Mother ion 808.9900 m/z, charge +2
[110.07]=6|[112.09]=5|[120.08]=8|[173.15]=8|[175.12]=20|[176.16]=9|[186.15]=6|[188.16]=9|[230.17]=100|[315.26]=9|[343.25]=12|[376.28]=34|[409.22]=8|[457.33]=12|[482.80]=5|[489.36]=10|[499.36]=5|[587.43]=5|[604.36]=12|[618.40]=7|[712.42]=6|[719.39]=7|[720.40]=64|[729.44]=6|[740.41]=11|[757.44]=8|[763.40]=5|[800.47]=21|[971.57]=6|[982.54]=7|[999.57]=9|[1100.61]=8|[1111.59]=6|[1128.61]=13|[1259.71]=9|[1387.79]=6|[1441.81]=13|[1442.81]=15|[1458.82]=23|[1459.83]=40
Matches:
#1 [+229.1629]-LREEIEELK[+229.1629] - very high
PTMs: a TMT 6/10/11-plex tag on the N-terminus and a TMT 6/10/11-plex tag on K9
Molecular formula: C66[13C]8H127N15[15N]2O22
Precursor error: +6.4 ppm
Intensity explained: 48%
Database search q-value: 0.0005
Species: Mus musculus
Residues the ladder does not order: I5-E6
Assignments: {"376.28": "y1+", "489.36": "y2+", "618.40": "y3+", "343.25": "b1+", "499.36": "b2+", "757.44": "b4+", "999.57": "b6+", "1128.61": "b7+", "971.57": "y6-H2O+", "1100.61": "y7-H2O+", "740.41": "b4-NH3+", "982.54": "b6-NH3+", "1111.59": "b7-NH3+", "315.26": "a1+", "729.44": "a4+", "800.47": "precursor-NH3++", "112.09": "Imm-R-NH3", "230.17": "tag ion"}

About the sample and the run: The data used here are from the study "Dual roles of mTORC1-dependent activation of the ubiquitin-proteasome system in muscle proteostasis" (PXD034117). Sampled organism(s): Mus musculus. Sample details: material: skeletal muscle. Enzyme used for proteolysis: trypsin. Mass spectrometer used: Q Exactive HF.